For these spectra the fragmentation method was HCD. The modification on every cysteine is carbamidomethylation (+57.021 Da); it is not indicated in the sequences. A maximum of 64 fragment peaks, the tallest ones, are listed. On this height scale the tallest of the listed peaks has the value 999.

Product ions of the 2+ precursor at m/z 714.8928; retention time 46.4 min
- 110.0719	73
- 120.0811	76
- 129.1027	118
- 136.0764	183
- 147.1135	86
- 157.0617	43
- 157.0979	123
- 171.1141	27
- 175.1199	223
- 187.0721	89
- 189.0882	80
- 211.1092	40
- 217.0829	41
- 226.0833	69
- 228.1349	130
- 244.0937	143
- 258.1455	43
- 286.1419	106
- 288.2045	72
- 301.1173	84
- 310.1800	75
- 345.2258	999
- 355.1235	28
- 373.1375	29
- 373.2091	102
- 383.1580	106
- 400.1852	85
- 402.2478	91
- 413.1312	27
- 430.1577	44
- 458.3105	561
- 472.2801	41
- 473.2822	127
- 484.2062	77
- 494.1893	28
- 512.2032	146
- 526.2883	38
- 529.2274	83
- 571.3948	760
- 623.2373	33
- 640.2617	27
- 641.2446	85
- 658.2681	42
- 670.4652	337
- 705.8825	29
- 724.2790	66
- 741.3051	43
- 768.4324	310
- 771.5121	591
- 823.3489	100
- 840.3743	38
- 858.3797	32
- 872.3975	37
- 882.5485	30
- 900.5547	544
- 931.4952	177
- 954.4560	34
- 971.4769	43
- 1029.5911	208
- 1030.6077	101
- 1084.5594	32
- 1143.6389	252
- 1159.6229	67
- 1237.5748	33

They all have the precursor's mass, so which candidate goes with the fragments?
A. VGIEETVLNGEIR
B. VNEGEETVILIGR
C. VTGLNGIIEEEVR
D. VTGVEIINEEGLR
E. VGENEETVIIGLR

E (VGENEETVIIGLR). b and y ions matched to peaks: 3 for A, 14 for B, 2 for C, 5 for D and 18 for E.

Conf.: 0.99
Ions assigned:
175.1199  y1
288.2045  y2
345.2258  y3
458.3105  y4
571.3948  y5
670.4652  y6
771.5121  y7
900.5547  y8
1029.5911  y9
1143.6389  y10
157.0979  b2
286.1419  b3
400.1852  b4
529.2274  b5
658.2681  b6
858.3797  b8
971.4769  b9
1084.5594  b10
882.5485  y8-H2O
383.1580  b4-NH3
512.2032  b5-NH3
640.2617  b6-H2O
641.2446  b6-NH3
741.3051  b7-H2O
840.3743  b8-H2O
129.1027  a2
258.1455  a3
705.8825  parent-H2O++
171.1141  int(IG)
187.0721  int(GE)
226.0833  int(EN-H2O)
244.0937  int(EN)
301.1173  int(GEN)
355.1235  int(ENE-H2O)
373.1375  int(ENE)
430.1577  int(GENE)